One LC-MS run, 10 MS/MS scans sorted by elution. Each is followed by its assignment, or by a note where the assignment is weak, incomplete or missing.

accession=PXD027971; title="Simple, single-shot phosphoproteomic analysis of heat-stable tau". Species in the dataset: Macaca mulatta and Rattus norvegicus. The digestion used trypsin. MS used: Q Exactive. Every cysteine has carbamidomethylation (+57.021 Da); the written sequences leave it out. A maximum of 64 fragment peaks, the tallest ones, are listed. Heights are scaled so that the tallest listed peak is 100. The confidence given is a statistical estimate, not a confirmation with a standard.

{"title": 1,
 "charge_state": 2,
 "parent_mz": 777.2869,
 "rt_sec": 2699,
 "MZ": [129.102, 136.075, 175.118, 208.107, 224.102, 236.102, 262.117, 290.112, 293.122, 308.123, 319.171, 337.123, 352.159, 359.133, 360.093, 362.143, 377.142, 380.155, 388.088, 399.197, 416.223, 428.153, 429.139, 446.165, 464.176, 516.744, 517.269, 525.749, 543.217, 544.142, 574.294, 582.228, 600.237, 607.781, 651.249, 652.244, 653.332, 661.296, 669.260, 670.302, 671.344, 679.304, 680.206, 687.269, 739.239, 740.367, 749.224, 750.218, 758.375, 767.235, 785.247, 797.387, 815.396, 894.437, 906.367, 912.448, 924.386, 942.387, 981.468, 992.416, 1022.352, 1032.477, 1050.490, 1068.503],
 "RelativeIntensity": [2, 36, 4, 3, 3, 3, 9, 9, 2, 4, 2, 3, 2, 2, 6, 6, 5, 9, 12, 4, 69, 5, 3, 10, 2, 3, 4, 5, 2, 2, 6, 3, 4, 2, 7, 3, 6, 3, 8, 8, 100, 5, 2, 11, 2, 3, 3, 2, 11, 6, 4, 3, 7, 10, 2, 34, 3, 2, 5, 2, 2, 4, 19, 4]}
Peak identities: 175.118 is y1 +R, 319.171 is y3 +GS, 416.223 is y4 +P, 517.269 is y5 +T, 574.294 is y6 +G, 671.344 is y7 +P, 758.375 is y8 +S, 815.396 is y9 +G, 912.448 is y10 +P, 388.088 is b3 +S(+79.97)GY, 399.197 is y4-NH3, 653.332 is y7-H2O, 740.367 is y8-H2O, 797.387 is y9-H2O, 894.437 is y10-H2O, 981.468 is y11-H3PO4, 1068.503 is y12-H3PO4, 290.112 is b3-H3PO4, 377.142 is b4-H3PO4, 544.142 is b5-H3PO4, 785.247 is b8-H3PO4, 360.093 is a3, 308.123 is GYS internal, 136.075 is immonium Y
Best match: S(+79.97)GYSS(+79.97)PGSPGTPGSR [90%]; or SGYS(+79.97)S(+79.97)PGSPGTPGSR [5%]
Monoisotopic mass: 1552.5596 Da

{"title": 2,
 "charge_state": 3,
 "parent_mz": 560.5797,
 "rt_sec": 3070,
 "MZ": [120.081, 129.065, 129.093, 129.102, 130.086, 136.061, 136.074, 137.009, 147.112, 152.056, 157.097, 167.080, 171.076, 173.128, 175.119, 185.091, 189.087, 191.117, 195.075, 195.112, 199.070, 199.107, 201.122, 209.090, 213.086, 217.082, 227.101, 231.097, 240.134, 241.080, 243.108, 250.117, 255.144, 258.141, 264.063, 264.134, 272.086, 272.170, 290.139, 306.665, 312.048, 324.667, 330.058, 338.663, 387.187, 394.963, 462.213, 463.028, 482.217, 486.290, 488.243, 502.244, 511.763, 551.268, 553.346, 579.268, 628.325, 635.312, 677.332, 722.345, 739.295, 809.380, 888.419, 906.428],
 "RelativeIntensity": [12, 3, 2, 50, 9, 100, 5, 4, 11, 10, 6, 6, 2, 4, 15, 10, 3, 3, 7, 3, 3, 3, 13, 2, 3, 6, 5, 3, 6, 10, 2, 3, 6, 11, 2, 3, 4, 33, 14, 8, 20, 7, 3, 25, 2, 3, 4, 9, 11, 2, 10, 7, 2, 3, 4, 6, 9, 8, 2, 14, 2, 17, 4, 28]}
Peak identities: 175.119 is y1 +R, 272.170 is y2 +P, 488.243 is y4 +SE, 635.312 is y5 +F, 722.345 is y6 +S, 809.380 is y7 +S, 906.428 is y8 +P, 502.244 is y9²⁺ +P, 255.144 is y2-NH3, 888.419 is y8-H2O, 482.217 is b4-H3PO4, 579.268 is b5-H3PO4, 290.139 is b5-H3PO4²⁺, 338.663 is b6-H3PO4²⁺, 387.187 is b7-H3PO4²⁺, 120.081 is immonium F
Best match: HKM(+15.99)S(+79.97)PPPSSFSEPR [99%]
Monoisotopic mass: 1678.7175 Da

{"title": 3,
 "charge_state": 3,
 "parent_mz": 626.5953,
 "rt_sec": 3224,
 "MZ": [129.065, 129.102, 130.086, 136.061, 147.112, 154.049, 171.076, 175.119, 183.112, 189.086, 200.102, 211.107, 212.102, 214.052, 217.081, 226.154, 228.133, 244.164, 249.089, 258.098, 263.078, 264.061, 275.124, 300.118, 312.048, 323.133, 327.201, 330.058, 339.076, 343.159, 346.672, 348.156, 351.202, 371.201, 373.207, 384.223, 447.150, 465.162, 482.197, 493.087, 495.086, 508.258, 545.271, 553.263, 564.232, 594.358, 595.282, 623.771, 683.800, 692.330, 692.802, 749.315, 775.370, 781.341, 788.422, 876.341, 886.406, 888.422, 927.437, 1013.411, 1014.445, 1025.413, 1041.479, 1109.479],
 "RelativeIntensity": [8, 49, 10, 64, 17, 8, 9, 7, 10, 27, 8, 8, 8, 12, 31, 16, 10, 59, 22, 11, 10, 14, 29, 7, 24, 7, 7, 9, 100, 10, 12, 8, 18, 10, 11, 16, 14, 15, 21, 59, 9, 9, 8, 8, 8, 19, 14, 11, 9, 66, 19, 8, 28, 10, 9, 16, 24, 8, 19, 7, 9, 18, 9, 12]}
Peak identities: 147.112 is y1 +K, 244.164 is y2 +P, 482.197 is y4 +GT(+79.97), 595.282 is y5 +L, 692.330 is y6 +P, 346.672 is y6²⁺, 217.081 is b2 +SE, 465.162 is b4 +TM(+15.99), 564.232 is b5 +V, 749.315 is b7 +NA, 129.102 is y1-H2O, 130.086 is y1-NH3, 226.154 is y2-H2O, 327.201 is y3-H3PO4, 384.223 is y4-H3PO4, 594.358 is y6-H3PO4, 775.370 is y7-H3PO4, 300.118 is b3-H2O, 447.150 is b4-H2O, 189.086 is a2, 348.156 is TM(+15.99)V internal
Best match: SETM(+15.99)VNAQQT(+79.97)PLGT(+79.97)PK [99%]
Monoisotopic mass: 1876.7679 Da

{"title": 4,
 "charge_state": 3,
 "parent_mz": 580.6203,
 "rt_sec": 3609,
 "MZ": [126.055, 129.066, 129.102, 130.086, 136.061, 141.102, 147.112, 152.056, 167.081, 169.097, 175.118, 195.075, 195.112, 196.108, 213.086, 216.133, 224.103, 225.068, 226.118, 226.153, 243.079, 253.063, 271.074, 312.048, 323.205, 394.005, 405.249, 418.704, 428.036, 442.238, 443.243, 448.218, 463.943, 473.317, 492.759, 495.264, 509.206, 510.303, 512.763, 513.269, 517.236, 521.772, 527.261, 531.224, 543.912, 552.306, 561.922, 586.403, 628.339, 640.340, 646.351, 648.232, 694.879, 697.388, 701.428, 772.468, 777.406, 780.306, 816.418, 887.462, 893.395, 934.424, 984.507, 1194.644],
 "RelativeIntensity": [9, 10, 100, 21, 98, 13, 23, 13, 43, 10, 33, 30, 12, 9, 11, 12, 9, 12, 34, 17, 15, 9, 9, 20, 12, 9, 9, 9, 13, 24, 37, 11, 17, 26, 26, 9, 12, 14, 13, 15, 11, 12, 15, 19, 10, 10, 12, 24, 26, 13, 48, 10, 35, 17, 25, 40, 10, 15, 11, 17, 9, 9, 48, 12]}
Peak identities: 147.112 is y1 +K, 816.418 is y7, 887.462 is y8 +A, 984.507 is y9 +P, 492.759 is y9²⁺, 1194.644 is y11 +PL, 646.351 is y12²⁺ +P, 694.879 is y13²⁺ +P, 129.102 is y1-H2O, 130.086 is y1-NH3, 448.218 is b5-H3PO4
Best match: SS(+79.97)PPPPLPAEERPGTK [65%]; or S(+79.97)SPPPPLPAEERPGTK [25%]

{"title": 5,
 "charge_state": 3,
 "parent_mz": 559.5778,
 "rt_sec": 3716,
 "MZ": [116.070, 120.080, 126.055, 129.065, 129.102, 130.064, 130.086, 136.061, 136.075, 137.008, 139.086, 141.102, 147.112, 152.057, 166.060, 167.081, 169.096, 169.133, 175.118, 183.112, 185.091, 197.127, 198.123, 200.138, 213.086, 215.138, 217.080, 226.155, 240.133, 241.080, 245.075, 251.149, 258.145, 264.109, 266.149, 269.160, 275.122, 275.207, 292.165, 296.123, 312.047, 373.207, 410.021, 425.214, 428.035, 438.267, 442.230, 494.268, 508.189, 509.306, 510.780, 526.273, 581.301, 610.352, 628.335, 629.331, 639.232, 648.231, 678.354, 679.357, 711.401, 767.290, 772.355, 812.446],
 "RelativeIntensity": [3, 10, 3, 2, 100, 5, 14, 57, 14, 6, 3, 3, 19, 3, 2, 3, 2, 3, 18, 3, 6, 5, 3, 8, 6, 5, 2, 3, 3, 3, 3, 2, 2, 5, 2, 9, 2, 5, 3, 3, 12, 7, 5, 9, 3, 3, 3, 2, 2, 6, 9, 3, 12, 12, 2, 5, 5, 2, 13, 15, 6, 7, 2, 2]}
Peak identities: 147.112 is y1 +K, 275.207 is y2 +K, 438.267 is y3 +Y, 509.306 is y4 +A, 610.352 is y5 +T, 711.401 is y6 +T, 812.446 is y7 +T, 129.102 is y1-H2O, 130.086 is y1-NH3, 508.189 is b4-H3PO4, 639.232 is b5-H3PO4, 767.290 is b6-H3PO4, 136.075 is immonium Y
Best match: S(+79.97)WHDMQTTTAYKK [99%]
Monoisotopic mass: 1675.7066 Da

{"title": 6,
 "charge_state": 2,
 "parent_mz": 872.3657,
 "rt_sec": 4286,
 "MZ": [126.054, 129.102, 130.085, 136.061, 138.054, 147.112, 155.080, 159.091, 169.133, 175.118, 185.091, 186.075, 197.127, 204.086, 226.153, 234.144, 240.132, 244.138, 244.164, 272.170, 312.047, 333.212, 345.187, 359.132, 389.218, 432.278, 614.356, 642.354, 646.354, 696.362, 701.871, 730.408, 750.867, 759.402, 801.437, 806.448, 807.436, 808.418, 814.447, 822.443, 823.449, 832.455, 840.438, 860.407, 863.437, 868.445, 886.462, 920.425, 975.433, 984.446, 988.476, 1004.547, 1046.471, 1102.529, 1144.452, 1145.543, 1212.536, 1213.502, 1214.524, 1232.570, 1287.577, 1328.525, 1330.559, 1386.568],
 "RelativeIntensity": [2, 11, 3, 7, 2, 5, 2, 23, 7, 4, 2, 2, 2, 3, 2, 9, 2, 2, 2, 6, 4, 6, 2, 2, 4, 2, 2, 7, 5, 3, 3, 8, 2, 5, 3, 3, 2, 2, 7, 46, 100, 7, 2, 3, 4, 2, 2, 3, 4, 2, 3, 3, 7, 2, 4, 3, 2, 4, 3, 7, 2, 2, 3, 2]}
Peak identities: 147.112 is y1 +K, 234.144 is y2 +S, 333.212 is y3 +V, 432.278 is y4 +V, 730.408 is y7 +PSN, 984.446 is y9 +SS(+79.97), 1213.502 is y12 +GGD, 1328.525 is y13 +D, 129.102 is y1-H2O, 130.085 is y1-NH3, 886.462 is y9-H3PO4, 1287.577 is y14-H3PO4, 155.080 is b2-H2O, 159.091 is immonium W
Best match: ATWGDGGDSS(+79.97)PSNVVSK [70%]; or ATWGDGGDS(+79.97)SPSNVVSK [30%]

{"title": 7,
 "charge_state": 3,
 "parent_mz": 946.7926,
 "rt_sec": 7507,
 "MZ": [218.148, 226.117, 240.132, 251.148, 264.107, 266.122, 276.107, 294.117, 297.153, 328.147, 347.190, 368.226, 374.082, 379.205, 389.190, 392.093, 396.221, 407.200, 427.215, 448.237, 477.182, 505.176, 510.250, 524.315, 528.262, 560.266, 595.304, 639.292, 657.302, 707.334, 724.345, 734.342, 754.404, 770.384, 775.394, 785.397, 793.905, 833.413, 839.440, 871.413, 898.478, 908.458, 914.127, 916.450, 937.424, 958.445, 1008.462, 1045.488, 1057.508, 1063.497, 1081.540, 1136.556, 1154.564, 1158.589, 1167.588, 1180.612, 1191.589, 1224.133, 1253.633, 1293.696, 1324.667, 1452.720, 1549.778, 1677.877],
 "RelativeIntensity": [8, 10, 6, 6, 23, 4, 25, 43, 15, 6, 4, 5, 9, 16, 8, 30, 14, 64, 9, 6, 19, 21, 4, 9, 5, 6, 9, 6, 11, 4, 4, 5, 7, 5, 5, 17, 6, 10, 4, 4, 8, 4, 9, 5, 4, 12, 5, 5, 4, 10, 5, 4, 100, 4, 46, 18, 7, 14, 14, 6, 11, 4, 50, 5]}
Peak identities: 218.148 is y2 +AK, 347.190 is y3 +E, 448.237 is y4 +T, 595.304 is y5 +F, 724.345 is y6 +E, 871.413 is y7 +F, 958.445 is y8 +S, 1057.508 is y9 +V, 1154.564 is y10 +P, 1253.633 is y11 +V, 1324.667 is y12 +A, 1452.720 is y13 +Q, 1549.778 is y14 +P, 775.394 is y14²⁺, 1677.877 is y15 +K, 839.440 is y15²⁺, 1167.588 is y21²⁺, 1224.133 is y22²⁺ +L, 392.093 is b3 +S(+79.97)SH, 505.176 is b4 +L, 1136.556 is y10-H2O, 1158.589 is y21-H2O²⁺, 294.117 is b3-H3PO4, 374.082 is b3-H2O, 407.200 is b4-H3PO4, 734.342 is b7-H3PO4, 833.413 is b8-H3PO4, 1063.497 is b10-H3PO4, 1191.589 is b11-H3PO4, 793.905 is b15-H3PO4²⁺, 477.182 is a4, 914.127 is prec-H3PO4³⁺, 226.117 is PQ internal, 251.148 is HL internal, 297.153 is PQA internal, 328.147 is PTE internal, 396.221 is PQAV internal, 427.215 is PTEV internal, 528.262 is PTEVT internal, 560.266 is PVSFE internal, 657.302 is PTEVTE internal, 707.334 is PVSFEF internal
Best match: S(+79.97)SHLPTEVTEKPQAVPVSFEFTEAK [90%]; or SS(+79.97)HLPTEVTEKPQAVPVSFEFTEAK [5%]
Monoisotopic mass: 2837.3525 Da

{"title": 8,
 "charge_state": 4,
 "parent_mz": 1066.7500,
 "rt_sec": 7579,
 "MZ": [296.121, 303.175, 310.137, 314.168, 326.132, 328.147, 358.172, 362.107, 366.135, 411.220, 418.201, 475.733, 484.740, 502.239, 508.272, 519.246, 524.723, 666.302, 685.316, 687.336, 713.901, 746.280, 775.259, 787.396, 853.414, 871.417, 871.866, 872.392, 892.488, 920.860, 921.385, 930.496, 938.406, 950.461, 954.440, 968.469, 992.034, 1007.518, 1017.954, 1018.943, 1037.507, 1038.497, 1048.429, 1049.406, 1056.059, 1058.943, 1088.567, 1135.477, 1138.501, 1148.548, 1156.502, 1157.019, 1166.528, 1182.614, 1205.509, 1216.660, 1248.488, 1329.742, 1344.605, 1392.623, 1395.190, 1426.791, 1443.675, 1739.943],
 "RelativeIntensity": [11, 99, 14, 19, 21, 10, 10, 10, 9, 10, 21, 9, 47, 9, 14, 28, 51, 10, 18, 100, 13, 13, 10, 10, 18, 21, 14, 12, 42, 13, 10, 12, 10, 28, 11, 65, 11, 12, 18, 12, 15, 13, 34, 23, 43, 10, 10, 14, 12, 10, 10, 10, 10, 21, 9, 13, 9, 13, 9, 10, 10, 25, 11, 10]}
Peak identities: 303.175 is y2 +QR, 418.201 is y3 +D, 519.246 is y4 +T, 687.336 is y6 +PA, 871.417 is y8 +PS, 968.469 is y9 +P, 484.740 is y9²⁺, 1135.477 is y10 +S(+79.97), 920.860 is y16²⁺, 314.168 is b3 +LEA, 411.220 is b4 +P, 508.272 is b5 +P, 1739.943 is b18, 853.414 is y8-H2O, 950.461 is y9-H2O, 475.733 is y9-H2O²⁺, 871.866 is y16-H3PO4²⁺, 310.137 is PTE-H2O internal, 328.147 is PTE internal, 358.172 is PPY internal, 362.107 is S(+79.97)PP internal, 685.316 is PPYPTE internal
Best match: LEAPPPPNLGSGLGTKPLPPYPTEPSS(+79.97)PEQS(+79.97)PPSPATDQR [55%]; or LEAPPPPNLGSGLGTKPLPPYPTEPS(+79.97)SPEQS(+79.97)PPSPATDQR [15%]; or LEAPPPPNLGSGLGTKPLPPYPTEPSS(+79.97)PEQSPPS(+79.97)PATDQR [10%]

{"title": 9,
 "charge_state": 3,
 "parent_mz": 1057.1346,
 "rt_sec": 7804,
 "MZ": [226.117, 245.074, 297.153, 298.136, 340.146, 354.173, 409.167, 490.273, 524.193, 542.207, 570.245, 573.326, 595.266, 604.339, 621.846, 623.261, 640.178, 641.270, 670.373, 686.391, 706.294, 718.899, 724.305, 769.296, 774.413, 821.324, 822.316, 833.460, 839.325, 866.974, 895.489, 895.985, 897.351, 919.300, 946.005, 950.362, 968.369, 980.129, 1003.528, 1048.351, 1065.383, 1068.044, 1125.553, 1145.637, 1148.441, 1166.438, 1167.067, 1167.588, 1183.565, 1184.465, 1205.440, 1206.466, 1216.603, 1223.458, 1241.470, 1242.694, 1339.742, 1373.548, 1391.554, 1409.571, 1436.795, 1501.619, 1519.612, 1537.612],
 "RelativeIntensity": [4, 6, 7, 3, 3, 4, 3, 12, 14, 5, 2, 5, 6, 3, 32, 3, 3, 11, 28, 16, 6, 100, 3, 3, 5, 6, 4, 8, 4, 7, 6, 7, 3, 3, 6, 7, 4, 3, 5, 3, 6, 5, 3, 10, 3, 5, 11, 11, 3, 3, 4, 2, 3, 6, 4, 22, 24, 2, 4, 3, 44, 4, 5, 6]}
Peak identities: 490.273 is y4, 686.391 is y6 +PV, 833.460 is y7 +F, 1145.637 is y10 +PSK, 573.326 is y10²⁺, 1242.694 is y11 +P, 621.846 is y11²⁺, 1339.742 is y12 +P, 670.373 is y12²⁺, 1436.795 is y13 +P, 718.899 is y13²⁺, 866.974 is y16²⁺ +PAQ, 895.489 is y17²⁺ +G, 946.005 is y18²⁺ +T, 1003.528 is y19²⁺ +D, 1068.044 is y20²⁺ +E, 1125.553 is y21²⁺ +D, 245.074 is b2 +ED, 640.178 is b5 +LS(+79.97)D, 774.413 is y14-NH3²⁺, 1167.067 is y22-H3PO4²⁺, 1216.603 is y23-H3PO4²⁺, 340.146 is b3-H2O, 542.207 is b5-H3PO4, 641.270 is b6-H3PO4, 226.117 is QP internal, 297.153 is PAQ internal, 354.173 is GPAQ internal, 604.339 is PPPPSK internal, 895.985 is y17²⁺ iso1
Best match: EDLS(+79.97)DVT(+79.97)DEDTGPAQPPPPSKFPVPAFR [99%]
Monoisotopic mass: 3168.3730 Da

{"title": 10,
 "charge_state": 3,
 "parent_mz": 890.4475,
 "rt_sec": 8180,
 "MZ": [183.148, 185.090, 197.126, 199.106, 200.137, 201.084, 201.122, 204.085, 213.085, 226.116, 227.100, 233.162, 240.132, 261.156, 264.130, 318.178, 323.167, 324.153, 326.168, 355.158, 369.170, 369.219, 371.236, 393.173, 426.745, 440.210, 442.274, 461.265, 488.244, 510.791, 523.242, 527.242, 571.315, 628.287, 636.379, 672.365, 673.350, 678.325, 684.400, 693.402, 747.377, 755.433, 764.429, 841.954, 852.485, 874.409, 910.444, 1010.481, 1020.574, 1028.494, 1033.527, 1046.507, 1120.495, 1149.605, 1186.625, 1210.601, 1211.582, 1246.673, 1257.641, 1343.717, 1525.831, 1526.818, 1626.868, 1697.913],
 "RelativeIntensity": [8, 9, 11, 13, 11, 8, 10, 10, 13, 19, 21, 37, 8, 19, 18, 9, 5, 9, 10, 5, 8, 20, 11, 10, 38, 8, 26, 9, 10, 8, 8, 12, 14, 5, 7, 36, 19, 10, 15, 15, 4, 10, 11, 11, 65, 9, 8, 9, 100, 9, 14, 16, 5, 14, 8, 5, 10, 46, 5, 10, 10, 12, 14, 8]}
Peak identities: 371.236 is y3 +PVR, 442.274 is y4 +A, 571.315 is y5 +E, 684.400 is y6 +L, 755.433 is y7 +A, 852.485 is y8 +P, 426.745 is y8²⁺, 1020.574 is y10 +PA, 510.791 is y10²⁺, 1149.605 is y11 +E, 1246.673 is y12 +P, 1343.717 is y13 +P, 672.365 is y13²⁺, 261.156 is b2 +LF, 318.178 is b3 +G, 1046.507 is b11, 369.219 is y7-H2O²⁺, 1525.831 is y15-H3PO4, 1626.868 is y16-H3PO4, 1697.913 is y17-H3PO4, 488.244 is b5-H2O, 1028.494 is b11-H2O, 233.162 is a2, 185.090 is SP internal, 197.126 is PV internal, 199.106 is PE-CO internal, 201.084 is AE internal, 227.100 is PE internal, 240.132 is PAA internal, 324.153 is PPE internal, 369.170 is PAAE internal, 393.173 is FGTS internal, 440.210 is PAAEA internal
Best match: LFGTSPAAEATIS(+79.97)PPEPAPALEAPVR [98%]
Monoisotopic mass: 2668.3149 Da